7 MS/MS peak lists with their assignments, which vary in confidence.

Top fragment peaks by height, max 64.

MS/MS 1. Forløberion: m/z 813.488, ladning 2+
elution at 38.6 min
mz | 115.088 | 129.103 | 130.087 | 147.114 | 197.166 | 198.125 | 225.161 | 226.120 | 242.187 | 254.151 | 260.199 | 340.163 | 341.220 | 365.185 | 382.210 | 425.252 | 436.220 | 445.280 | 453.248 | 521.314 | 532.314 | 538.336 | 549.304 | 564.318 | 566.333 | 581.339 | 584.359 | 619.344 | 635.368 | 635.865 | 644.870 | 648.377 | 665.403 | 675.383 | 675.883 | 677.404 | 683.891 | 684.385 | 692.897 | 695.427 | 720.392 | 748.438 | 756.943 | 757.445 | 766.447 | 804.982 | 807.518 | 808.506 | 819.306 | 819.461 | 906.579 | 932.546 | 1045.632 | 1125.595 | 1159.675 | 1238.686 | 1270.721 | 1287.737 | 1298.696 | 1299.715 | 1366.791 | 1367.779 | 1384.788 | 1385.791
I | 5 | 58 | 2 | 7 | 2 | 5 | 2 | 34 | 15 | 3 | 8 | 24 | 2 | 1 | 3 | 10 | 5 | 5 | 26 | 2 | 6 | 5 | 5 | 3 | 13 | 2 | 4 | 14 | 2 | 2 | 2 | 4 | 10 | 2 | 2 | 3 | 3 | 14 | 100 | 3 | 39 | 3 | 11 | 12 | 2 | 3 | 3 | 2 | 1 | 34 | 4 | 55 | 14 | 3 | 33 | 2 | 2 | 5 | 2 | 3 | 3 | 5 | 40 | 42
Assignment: LKPQNILVTSSGQIK
Match probability: 99%
Backbone bonds with an ion: 13 of 14; Precursor neutral mass: 1624.961 Da; Stretches of unproven order: G12-Q13
Fragment annotation: y1-H2O+ (129.10), y1-NH3+ (130.09), y1+ (147.11), internal-PQ-CO (198.13), b2-NH3+ (225.16), internal-PQ (226.12), b2+ (242.19), y2+ (260.20), internal-PQN (340.16), internal-NIL (341.22), y4+ (445.28), internal-PQNI (453.25), y5+ (532.31), b5-NH3+ (564.32), internal-PQNIL (566.33), b5+ (581.34), y6+ (619.34), y12-H2O++ (635.37), y12-H2O++ iso1 (635.87), internal-PQNILV (665.40), b13-NH3++ (675.38), b13-NH3++ iso1 (675.88), b6-NH3+ (677.40), b13++ (683.89), y13-NH3++ (684.39), y13++ (692.90), y7+ (720.39), y14-NH3++ (748.44), y14++ (756.94), y14++ iso1 (757.45), parent-NH3++ (804.98), b7+ (807.52), y8+ (819.46), b8+ (906.58), y9+ (932.55), y10+ (1045.63), y11+ (1159.68), y12+ (1287.74), y13+ (1384.79), y13+ iso1 (1385.79)

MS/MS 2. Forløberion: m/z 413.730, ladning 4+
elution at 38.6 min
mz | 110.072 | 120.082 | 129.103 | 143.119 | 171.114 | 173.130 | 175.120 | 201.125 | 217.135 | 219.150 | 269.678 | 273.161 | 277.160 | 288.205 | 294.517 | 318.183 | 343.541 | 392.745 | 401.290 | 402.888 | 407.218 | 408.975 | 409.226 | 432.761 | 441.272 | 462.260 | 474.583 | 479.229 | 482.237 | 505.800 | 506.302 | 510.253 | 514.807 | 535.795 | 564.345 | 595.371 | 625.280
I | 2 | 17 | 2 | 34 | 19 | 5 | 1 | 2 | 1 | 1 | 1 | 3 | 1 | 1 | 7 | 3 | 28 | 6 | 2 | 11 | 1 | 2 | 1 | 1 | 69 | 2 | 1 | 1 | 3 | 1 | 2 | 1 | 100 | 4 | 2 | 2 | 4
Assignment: (ac)-DAPQAVFPSIVGRPR
Match probability: 85%
Other contenders: TKDHVFDNVGHLIR selected as M+1 - 10%
Another sequence also explains some of the peaks.
Backbone bonds with an ion: 5 of 14; Precursor neutral mass: 1650.891 Da; Stretches of unproven order: D1-A5, S9-P14
Fragment annotation, taking the likeliest candidate: imm(F) (120.08), internal-AV-CO (143.12), internal-AV (171.11), internal-SI-CO (173.13), y1+ (175.12), internal-SI (201.13), y8+++ (294.52), internal-AVF (318.18), y9+++ (343.54), y7++ (392.75), parent-H2O++++ (409.23), y8-NH3++ (432.76), y8++ (441.27), y9-H2O++ (505.80), y9-H2O++ iso1 (506.30), y9++ (514.81), y10++ (564.35)

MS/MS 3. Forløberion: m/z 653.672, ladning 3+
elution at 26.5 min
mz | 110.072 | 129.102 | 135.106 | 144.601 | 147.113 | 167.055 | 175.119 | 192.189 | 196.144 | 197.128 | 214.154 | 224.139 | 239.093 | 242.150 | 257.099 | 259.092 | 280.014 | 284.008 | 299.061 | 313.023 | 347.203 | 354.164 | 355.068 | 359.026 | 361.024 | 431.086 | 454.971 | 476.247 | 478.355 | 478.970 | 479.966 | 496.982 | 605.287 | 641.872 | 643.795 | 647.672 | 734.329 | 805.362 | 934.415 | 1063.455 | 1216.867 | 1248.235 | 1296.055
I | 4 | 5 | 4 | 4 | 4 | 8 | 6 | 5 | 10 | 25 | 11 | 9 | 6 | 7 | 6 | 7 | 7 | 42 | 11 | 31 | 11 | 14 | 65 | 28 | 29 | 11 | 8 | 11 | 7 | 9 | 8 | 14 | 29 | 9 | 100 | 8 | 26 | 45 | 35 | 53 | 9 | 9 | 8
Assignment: KQ(deam)LKRQLEEAEEEATR
Match probability: 65%
Other contenders: KQLKRQ(deam)LEEAEEEATR - 20%; KQLKRQLEEAEEEATR selected as M+1 - 5%
Precursor neutral mass: 1957.994 Da
Fragment annotation, taking the likeliest candidate: y1+ (175.12), internal-QL-CO (214.15), internal-QL (242.15), internal-EE (259.09), y3+ (347.20), y4+ (476.25), y5+ (605.29), y11-H2O++ (643.80), parent-H2O+++ (647.67), y6+ (734.33), y7+ (805.36), y8+ (934.42), y9+ (1063.46)

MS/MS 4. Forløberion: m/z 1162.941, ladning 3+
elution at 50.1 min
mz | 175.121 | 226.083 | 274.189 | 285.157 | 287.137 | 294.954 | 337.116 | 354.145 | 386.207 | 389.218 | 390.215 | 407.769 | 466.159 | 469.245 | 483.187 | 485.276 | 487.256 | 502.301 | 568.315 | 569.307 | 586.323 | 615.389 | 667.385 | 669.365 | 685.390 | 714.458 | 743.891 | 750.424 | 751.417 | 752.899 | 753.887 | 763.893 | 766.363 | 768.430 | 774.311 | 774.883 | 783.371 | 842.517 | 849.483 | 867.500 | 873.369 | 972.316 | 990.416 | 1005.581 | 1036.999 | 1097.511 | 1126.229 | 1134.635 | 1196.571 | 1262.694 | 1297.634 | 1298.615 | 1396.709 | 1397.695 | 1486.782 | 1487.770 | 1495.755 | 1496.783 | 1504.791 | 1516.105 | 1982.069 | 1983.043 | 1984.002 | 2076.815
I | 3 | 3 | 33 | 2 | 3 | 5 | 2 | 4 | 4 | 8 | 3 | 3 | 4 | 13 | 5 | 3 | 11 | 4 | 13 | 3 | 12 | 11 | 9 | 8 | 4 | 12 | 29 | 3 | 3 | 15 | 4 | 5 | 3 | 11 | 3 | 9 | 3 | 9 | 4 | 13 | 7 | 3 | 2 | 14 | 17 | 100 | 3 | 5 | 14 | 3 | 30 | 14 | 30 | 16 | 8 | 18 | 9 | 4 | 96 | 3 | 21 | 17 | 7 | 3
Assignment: (ac)-TKMKEIAEAYLGKTVTNAVVTVPAYFNDSQR
Match probability: 90%
Backbone bonds with an ion: 9 of 30; Precursor neutral mass: 3485.801 Da; Stretches of unproven order: T1-E8, A9-A18, P23-Y25, F26-D28, S29-Q30
Fragment annotation: y1+ (175.12), internal-NAV (285.16), internal-TNA (287.14), internal-VTNA (386.21), y3+ (390.22), b8++ (487.26), y6+ (766.36), y14-H2O++ (774.88), y9+ (1097.51), y10+ (1196.57), y11+ (1297.63), y12+ (1396.71), b13-H2O+ (1487.77), y13+ (1495.76)

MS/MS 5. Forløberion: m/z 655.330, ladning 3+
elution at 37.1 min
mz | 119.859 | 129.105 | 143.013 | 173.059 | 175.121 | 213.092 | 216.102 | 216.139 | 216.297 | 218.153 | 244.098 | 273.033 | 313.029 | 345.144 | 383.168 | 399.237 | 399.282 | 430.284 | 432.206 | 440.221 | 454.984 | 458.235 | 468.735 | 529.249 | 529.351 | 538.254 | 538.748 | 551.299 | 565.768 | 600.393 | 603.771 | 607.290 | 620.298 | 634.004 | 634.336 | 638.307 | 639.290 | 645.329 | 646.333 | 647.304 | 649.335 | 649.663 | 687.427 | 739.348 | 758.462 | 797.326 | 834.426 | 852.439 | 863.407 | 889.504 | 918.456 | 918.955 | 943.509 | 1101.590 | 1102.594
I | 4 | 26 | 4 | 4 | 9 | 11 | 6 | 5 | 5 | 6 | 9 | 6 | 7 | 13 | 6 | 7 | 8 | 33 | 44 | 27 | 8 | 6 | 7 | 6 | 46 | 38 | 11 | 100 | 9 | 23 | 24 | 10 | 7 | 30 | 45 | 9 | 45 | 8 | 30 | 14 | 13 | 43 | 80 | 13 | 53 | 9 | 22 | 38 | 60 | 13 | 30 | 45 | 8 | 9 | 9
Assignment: KSQM(ox)KEDPDMASAVAAIR
Match probability: 90%
Backbone bonds with an ion: 10 of 17; Precursor neutral mass: 1962.968 Da; Stretches of unproven order: Q3-D7, P8-D9, A15-I17
Fragment annotation: y1+ (175.12), internal-DP (213.09), internal-SQ (216.10), b2+ (216.14), y4+ (430.28), b7++ (432.21), b9-H2O++ (529.25), y5+ (529.35), b9++ (538.25), y11++ (551.30), y6+ (600.39), b10++ (603.77), parent-CH4SO+++ (634.00), parent-CH4SO+++ iso1 (634.34), b11++ (639.29), parent-H2O+++ (649.34), parent-NH3+++ (649.66), y7+ (687.43), y8+ (758.46), b7+ (863.41), y9+ (889.50), y17++ (918.46), y17++ iso1 (918.96), y11+ (1101.59), y11+ iso1 (1102.59)

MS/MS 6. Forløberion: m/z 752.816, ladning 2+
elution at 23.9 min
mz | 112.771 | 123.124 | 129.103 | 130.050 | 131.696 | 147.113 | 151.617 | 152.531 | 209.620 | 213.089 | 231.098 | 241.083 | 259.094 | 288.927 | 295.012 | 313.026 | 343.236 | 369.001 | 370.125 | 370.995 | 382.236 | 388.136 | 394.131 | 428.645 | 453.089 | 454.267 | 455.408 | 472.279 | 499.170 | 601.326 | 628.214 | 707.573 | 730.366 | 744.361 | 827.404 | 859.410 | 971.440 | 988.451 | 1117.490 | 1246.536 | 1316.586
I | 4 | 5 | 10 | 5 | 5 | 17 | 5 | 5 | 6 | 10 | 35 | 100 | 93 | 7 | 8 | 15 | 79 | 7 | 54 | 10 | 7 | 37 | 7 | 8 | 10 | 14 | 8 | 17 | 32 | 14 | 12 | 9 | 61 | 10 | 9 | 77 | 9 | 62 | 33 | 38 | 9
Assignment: EEEEEEEEEPVK
Match probability: 99%
Backbone bonds with an ion: 9 of 11; Precursor neutral mass: 1503.617 Da; Stretches of unproven order: P10-V11
Fragment annotation: y1-H2O+ (129.10), y1+ (147.11), a2+ (231.10), b2-H2O+ (241.08), b2+ (259.09), y3+ (343.24), b3-H2O+ (370.13), b3+ (388.14), y4-H2O+ (454.27), y4+ (472.28), b4-H2O+ (499.17), y5+ (601.33), b5-H2O+ (628.21), y6+ (730.37), y7+ (859.41), y8+ (988.45), y9+ (1117.49), y10+ (1246.54)

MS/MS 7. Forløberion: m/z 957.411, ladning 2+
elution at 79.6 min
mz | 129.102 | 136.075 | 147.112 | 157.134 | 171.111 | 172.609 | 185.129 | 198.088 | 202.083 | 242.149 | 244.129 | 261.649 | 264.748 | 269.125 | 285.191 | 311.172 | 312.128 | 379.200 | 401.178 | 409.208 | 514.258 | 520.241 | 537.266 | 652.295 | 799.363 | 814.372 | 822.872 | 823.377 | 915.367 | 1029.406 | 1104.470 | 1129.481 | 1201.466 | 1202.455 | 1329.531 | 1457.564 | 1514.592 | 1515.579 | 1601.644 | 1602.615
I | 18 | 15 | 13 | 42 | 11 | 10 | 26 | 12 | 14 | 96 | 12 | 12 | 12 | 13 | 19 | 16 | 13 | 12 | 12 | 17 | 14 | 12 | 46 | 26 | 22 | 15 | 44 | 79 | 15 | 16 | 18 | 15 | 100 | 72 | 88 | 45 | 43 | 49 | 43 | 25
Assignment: ALGASGGAGAGDDDFDQFDK
Match probability: 99%
Backbone bonds with an ion: 14 of 19; Precursor neutral mass: 1912.807 Da; Stretches of unproven order: A1-L2, G9-A10, G11-D12, F18-D19
Fragment annotation: y1-H2O+ (129.10), y1+ (147.11), a2+ (157.13), internal-LG (171.11), b2+ (185.13), internal-SGG (202.08), b3+ (242.15), y2-H2O+ (244.13), y3+ (409.21), b7+ (514.26), y4-NH3+ (520.24), y4+ (537.27), y5+ (652.30), y6+ (799.36), y8+ (1029.41), y10+ (1201.47), y12+ (1329.53), y14+ (1457.56), y15+ (1514.59), y16+ (1601.64)

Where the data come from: Source organism: Homo sapiens. Precursor fragmentation: HCD.